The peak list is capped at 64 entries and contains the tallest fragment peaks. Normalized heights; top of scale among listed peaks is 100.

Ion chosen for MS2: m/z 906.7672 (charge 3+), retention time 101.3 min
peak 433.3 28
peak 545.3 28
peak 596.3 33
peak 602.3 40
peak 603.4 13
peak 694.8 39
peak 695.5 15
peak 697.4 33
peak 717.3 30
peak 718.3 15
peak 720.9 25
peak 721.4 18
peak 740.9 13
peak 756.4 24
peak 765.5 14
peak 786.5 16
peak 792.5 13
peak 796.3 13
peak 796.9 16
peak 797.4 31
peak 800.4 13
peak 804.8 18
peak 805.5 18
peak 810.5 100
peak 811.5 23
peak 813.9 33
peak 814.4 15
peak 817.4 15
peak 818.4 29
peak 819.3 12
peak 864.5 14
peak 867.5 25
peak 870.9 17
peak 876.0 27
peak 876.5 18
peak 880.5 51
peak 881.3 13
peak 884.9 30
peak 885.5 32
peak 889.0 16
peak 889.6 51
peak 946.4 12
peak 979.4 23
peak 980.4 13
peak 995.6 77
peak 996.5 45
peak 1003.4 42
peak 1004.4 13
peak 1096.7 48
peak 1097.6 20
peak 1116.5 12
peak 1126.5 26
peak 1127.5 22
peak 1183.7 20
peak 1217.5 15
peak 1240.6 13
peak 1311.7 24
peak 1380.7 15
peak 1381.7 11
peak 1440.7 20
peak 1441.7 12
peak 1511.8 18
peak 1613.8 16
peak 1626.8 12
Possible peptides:
1. [TMTpro]-ELFADPEGGC[Carbamidomethyl]VLFDFDGPIC[Carbamidomethyl]R, probability 0.99
Modified residues: a TMTpro tag on the N-terminus, carbamidomethylation on C10 and carbamidomethylation on C20
Calculated mass: 2717.2790 Da
Precursor mass error: +0.3 ppm
Matched intensity: 23%
Protein's organism: Streptomyces formicae
Precursor neutral mass: 2717.280 Da
Fragment annotation: 545.3 [y4+], 602.3 [y5+], 603.4 [y5+ M+1], 717.3 [y6+], 718.3 [y6+ M+1], 765.5 [b4+], 796.9 [b12++], 864.5 [y7+], 880.5 [b5+], 881.3 [b5+ M+1], 979.4 [y8+], 980.4 [y8+ M+1], 1126.5 [y9+], 1127.5 [y9+ M+1], 1183.7 [b19-H2O++], 1380.7 [b10+], 1381.7 [b10+ M+1]

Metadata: Taxonomy: Streptomyces formicae. The study examines how the formicamycin biosynthetic gene cluster in Streptomyces formicae is regulated by its pathway-specific regulators, including the redox-sensitive MarR-family repressor ForJ. Whole-cell proteomics compared wild type with a forJ deletion mutant grown on solid medium, using TMT16plex multiplexing with high-pH reversed-phase fractionation. The sample: material: whole-cell biomass; medium: SFM agar; time: 5 days growth. The proteins had been digested by trypsin. These are CID spectra acquired on Orbitrap Eclipse. MS2 resolution: low (0.5 m/z tolerance).